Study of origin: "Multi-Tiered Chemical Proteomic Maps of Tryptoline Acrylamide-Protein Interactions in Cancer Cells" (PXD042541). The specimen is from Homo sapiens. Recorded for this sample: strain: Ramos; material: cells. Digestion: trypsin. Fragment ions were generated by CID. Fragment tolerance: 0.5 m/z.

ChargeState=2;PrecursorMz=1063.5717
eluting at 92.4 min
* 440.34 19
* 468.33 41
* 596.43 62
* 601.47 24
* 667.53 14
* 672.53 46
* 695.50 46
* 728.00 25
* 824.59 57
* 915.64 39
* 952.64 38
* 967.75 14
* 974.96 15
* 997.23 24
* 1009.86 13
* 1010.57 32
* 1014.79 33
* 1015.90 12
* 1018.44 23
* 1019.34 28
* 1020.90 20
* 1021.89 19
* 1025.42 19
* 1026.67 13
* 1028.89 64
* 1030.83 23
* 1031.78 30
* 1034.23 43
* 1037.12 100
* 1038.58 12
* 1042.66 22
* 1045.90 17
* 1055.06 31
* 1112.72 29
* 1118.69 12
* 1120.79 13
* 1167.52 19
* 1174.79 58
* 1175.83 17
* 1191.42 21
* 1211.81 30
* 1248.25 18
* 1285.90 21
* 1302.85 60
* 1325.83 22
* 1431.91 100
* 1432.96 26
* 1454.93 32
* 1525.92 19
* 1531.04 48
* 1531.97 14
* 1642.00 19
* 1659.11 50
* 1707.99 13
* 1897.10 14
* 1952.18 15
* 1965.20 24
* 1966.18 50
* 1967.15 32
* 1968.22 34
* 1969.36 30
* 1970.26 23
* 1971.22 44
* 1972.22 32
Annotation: y5 at 601.47 | y6 +A at 672.53 | y8 +NE at 915.64 | y9 +V at 1014.79 | y10 +C[Carbamidomethyl] at 1174.79 | y11 +Q at 1302.85 | y12 +E at 1431.91 | y13 +V at 1531.04 | y14 +Q at 1659.11 | b1 +[TMTpro]-Y at 468.33 | b2 +Q at 596.43 | b3 +V at 695.50 | b4 +E at 824.59 | b5 +Q at 952.64 | b6 +C[Carbamidomethyl] at 1112.72 | b7 +V at 1211.81 | b8 +N at 1325.83 | b9 +E at 1454.93 | b10 +A at 1525.92 | b14 at 1952.18 | y11-17 at 1285.90 | y14-17 at 1642.00 | b12-18 at 1707.99 | a1 at 440.34 | a3 at 667.53 | prec-18^2 at 1055.06 | y9+i at 1015.90 | y10+i at 1175.83 | y12+i at 1432.96 | y13+i at 1531.97
Candidates:
1. [TMTpro]-YQVEQC[Carbamidomethyl]VNEASIIIR (prob. 99%)
PTMs: a TMTpro tag on the N-terminus and carbamidomethylation on C6; Chemical formula: C86[13C]7H153N23[15N]2O29S; Calculated monoisotopic mass: 2125.1162 Da; Backbone bonds with an ion: 11 of 14; From protein: Spermatid perinuclear RNA-binding protein (STRBP, Q96SI9); Location: 137-151; Neutral mass: 2125.129 Da; Residues the ladder does not order: S11-I14